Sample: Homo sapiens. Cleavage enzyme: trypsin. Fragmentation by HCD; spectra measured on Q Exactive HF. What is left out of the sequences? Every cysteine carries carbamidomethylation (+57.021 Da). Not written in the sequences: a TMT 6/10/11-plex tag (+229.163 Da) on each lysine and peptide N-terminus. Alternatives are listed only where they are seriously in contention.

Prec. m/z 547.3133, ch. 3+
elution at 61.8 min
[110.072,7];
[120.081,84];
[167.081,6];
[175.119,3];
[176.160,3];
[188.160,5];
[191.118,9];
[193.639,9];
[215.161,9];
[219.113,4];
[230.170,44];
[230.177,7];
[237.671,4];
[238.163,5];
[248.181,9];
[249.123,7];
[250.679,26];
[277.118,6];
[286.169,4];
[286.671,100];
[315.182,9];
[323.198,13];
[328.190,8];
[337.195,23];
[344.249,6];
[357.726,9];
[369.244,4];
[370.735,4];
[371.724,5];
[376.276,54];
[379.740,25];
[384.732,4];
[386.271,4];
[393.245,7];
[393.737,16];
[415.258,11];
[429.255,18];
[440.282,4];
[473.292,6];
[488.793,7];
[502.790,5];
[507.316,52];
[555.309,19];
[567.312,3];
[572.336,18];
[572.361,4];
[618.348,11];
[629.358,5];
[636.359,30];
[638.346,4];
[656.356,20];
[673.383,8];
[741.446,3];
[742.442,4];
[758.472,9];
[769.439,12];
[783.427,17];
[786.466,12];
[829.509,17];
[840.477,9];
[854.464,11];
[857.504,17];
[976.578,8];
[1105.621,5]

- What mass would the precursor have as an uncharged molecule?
  The m/z less the proton mass (1.00728), all multiplied by 3, is 1638.918 Da.

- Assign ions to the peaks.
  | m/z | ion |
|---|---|
| 376.276 | y1 |
| 507.316 | y2 |
| 636.359 | y3 |
| 783.427 | y4 |
| 854.464 | y5 |
| 386.271 | b1 |
| 193.639 | b1++ |
| 572.336 | b3 |
| 286.671 | b3++ |
| 673.383 | b4 |
| 337.195 | b4++ |
| 786.466 | b5 |
| 393.737 | b5++ |
| 857.504 | b6 |
| 429.255 | b6++ |
| 502.790 | b7++ |
| 567.312 | b8++ |
| 618.348 | y3-H2O |
| 440.282 | b2-NH3 |
| 555.309 | b3-NH3 |
| 656.356 | b4-NH3 |
| 328.190 | b4-H2O++ |
| 769.439 | b5-NH3 |
| 384.732 | b5-H2O++ |
| 840.477 | b6-NH3 |
| 758.472 | a5 |
| 829.509 | a6 |
| 191.118 | internal-AF-CO |
| 219.113 | internal-AF |
| 249.123 | internal-FE-CO |
| 277.118 | internal-FE |
| 120.081 | imm. F |
| 230.170 | intact tag |

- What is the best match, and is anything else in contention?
  RADTLAFEMK (99%)

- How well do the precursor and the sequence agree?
  Calculated m/z: 547.3129; error: +0.7 ppm.

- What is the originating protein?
  Protein Hook homolog 1 (HOOK1, Q9UJC3), residues 391 to 400.

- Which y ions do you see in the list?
  y1, y2, y3, y4 and y5.

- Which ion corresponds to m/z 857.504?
  m/z 857.504 is labelled b6, which refers to the first 6 residues (RADTLA), charge 1+.